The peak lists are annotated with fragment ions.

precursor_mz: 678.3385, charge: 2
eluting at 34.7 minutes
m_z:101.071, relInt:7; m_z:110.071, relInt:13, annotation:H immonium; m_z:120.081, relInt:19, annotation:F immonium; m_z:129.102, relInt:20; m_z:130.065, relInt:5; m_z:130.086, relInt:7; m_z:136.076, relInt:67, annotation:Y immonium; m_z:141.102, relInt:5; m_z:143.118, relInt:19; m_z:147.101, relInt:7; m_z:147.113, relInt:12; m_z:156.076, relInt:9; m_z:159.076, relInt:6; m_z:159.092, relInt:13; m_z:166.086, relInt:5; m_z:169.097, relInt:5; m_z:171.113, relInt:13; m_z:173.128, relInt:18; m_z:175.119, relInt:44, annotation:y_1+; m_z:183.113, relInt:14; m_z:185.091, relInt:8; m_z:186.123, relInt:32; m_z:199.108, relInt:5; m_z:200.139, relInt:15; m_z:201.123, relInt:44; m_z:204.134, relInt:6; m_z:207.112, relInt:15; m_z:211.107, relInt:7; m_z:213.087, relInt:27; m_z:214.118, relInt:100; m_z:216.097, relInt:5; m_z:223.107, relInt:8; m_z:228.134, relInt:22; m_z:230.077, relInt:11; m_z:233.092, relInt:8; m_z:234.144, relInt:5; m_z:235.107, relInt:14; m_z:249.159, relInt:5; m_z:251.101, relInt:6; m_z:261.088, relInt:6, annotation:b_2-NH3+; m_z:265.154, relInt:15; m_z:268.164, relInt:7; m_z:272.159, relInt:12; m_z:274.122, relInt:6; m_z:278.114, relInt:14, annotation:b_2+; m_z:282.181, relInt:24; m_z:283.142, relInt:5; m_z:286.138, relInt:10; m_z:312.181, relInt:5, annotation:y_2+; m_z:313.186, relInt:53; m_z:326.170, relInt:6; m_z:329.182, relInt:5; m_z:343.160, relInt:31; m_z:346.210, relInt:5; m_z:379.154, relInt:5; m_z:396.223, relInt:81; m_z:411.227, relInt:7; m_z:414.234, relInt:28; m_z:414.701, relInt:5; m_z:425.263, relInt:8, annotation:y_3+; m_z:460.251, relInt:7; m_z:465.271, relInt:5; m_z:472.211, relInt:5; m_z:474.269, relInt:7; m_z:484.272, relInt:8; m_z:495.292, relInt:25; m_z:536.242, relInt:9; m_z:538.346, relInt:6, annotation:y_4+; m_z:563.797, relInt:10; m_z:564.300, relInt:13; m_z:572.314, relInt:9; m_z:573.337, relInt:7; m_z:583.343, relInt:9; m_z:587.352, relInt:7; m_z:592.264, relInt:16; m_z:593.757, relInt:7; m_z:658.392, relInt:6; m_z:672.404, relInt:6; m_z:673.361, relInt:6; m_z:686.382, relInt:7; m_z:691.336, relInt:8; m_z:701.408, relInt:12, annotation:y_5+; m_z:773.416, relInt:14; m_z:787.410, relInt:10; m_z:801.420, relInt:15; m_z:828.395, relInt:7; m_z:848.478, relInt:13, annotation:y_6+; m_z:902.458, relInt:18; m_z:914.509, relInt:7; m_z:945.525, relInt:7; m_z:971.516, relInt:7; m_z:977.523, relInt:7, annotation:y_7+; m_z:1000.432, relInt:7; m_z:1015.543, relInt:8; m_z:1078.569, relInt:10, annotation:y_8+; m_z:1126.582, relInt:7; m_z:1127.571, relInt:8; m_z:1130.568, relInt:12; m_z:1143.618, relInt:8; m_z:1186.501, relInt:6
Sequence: YNTEFYILHR [high]
PTMs: none | Chemical formula: C64H90N16O17 | Error: -3.3 ppm | Cleavages seen: 8 of 9 | Order not shown by the fragments: Y1-N2
Looks chimeric with: AGVPDLGAAQDLAR (2+), giving 228.134 is b_3+, 474.269 is y_4+, 673.361 is y_6+, 801.420 is y_8+, 914.509 is y_9+, 1126.582 is y_11+

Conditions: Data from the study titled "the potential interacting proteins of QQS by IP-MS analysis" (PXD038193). Species sampled: Arabidopsis thaliana. Recorded for this sample: material: anthers; time: flower stage 12-15; genotype: wild type; extract: anti-FLAG immunoprecipitation. Proteins were subjected to digestion with trypsin. Spectra were acquired by HCD fragmentation; the instrument was LTQ.